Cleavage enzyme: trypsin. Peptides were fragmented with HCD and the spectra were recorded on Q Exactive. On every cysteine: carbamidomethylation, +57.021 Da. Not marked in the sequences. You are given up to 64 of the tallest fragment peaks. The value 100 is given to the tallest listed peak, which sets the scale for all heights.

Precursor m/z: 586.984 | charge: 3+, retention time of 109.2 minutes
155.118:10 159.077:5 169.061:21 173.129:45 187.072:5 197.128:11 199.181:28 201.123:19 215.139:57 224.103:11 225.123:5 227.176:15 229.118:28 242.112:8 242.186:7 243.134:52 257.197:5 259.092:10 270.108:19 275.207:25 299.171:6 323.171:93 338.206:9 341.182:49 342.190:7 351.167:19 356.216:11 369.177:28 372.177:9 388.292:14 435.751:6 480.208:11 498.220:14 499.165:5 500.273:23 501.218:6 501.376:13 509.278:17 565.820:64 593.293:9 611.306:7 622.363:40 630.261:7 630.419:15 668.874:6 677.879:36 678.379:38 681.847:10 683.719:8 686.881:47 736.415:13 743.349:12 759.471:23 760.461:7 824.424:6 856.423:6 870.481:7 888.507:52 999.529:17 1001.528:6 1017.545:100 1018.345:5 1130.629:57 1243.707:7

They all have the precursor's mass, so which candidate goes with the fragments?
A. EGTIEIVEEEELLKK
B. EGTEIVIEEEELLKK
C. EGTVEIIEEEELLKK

Selected: C, EGTVEIIEEEELLKK.

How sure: very high
Matched peaks: 1017.545 = y8, 565.820 = y9^2, 1130.629 = y9, 215.139 = int EI-28, 243.134 = int EI, 888.507 = y7, 686.881 = y11^2, 173.129 = int TV-28, 622.363 = y10^2, 678.379 = y11-18^2 iso1, 677.879 = y11-18^2, 369.177 = b4-18, 199.181 = int II-28, 229.118 = int VE, 275.207 = y2, 759.471 = y6, 500.273 = y8-18^2, 169.061 = b2-18, 201.123 = int TV, 270.108 = b3-18, 509.278 = y8^2, 999.529 = y8-18, 630.419 = y5, 227.176 = int II, 498.220 = b5-18, 388.292 = y3, 736.415 = y12^2, 501.376 = y4, 356.216 = int EII, 259.092 = int EE, 338.206 = int EII-18, 372.177 = int IEE, 1243.707 = y10, 242.186 = int LK, 611.306 = b6-18, 501.218 = int IEEE, 435.751 = y7-18^2, 159.077 = a2, 187.072 = b2, 225.123 = int EI-18, 257.197 = y2-18